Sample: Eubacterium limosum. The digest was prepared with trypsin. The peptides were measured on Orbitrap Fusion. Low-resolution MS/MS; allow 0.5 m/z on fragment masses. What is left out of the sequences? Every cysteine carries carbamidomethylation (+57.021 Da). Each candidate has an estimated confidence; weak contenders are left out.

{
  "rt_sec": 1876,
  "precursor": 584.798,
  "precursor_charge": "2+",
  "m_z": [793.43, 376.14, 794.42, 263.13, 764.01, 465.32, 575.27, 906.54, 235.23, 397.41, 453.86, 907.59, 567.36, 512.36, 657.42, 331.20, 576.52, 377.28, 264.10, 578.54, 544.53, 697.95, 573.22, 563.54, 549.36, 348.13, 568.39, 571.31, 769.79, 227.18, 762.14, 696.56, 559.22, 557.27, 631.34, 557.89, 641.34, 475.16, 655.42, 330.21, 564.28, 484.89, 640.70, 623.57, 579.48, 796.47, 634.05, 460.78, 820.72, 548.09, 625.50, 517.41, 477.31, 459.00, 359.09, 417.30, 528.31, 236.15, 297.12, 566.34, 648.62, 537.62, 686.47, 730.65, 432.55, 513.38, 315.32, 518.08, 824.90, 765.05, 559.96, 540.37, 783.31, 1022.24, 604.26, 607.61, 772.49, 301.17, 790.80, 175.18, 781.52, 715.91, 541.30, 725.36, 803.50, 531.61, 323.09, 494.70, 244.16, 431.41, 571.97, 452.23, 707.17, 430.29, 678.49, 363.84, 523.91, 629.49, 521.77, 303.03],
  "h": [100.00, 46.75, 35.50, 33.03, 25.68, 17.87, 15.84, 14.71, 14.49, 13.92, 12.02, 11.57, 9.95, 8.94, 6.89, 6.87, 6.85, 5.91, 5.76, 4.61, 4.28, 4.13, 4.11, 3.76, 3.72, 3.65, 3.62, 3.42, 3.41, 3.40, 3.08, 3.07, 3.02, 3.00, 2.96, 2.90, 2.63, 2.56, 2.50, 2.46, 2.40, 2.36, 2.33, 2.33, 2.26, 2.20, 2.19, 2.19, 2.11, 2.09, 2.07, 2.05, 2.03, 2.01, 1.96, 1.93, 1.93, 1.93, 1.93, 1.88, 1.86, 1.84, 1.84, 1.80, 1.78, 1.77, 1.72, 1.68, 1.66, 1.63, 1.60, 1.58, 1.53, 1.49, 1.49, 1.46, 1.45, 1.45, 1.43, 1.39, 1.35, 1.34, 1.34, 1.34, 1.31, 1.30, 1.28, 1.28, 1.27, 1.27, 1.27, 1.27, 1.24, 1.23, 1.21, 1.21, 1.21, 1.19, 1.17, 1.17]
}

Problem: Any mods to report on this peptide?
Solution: No, there is none to report.

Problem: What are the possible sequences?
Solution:
- DFLPAIDSYK (99%)

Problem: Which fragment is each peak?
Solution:
235.23 a2
263.13 b2
348.13 a3
376.14 b3
377.28 b3 isotope
397.41 y3 or y7²⁺
453.86 y8²⁺
512.36 y4
513.38 y4 isotope
625.50 y5
657.42 b6
793.43 y7
794.42 y7 isotope
906.54 y8

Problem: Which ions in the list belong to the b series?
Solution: b2, b3 and b6.

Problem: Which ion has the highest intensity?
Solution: The signal at m/z 793.43 corresponds to y7, namely the last 7 residues (PAIDSYK), charge 1+.

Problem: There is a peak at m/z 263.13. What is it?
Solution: It is b2 at m/z 263.13: the first 2 residues (DF), charge 1+.